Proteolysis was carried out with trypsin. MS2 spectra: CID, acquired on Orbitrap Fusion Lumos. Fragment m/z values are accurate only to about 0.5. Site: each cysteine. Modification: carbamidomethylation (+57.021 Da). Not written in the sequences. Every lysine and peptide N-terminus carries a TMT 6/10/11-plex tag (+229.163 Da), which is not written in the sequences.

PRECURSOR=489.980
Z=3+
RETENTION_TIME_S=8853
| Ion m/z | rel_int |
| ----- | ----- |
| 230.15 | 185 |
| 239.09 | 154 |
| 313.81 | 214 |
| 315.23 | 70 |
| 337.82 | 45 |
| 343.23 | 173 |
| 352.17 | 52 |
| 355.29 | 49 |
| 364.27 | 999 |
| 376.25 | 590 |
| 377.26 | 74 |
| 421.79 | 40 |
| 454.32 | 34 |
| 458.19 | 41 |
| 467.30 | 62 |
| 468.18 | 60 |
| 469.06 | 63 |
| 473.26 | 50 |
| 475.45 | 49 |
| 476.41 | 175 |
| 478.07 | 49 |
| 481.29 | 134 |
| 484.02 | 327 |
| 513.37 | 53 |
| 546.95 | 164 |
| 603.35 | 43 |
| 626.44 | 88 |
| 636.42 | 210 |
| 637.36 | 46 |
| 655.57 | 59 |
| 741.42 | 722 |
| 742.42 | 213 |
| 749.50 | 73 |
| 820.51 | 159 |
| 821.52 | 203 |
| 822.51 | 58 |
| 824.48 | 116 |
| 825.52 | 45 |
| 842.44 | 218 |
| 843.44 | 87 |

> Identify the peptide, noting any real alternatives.
LGLLDTHLK
Posterior probability: 99%

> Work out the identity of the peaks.
313.81 -> b4²⁺ or y3²⁺ | 315.23 -> a1 | 343.23 -> b1 | 355.29 -> y4-H2O²⁺ | 364.27 -> y4²⁺ | 376.25 -> y1 | 377.26 -> y1 13C | 481.29 -> b7-H2O²⁺ | 484.02 -> prec-H2O³⁺ | 513.37 -> b3 | 546.95 -> b8²⁺ | 626.44 -> y3 or b4 | 741.42 -> b5 | 742.42 -> b5 13C | 824.48 -> b6-H2O or y5-H2O | 842.44 -> y5 or b6

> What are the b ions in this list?
b1, b3, b5 and b8.

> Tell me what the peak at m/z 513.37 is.
Peak m/z 513.37 -> b3: the first 3 residues (LGL), charge 1+.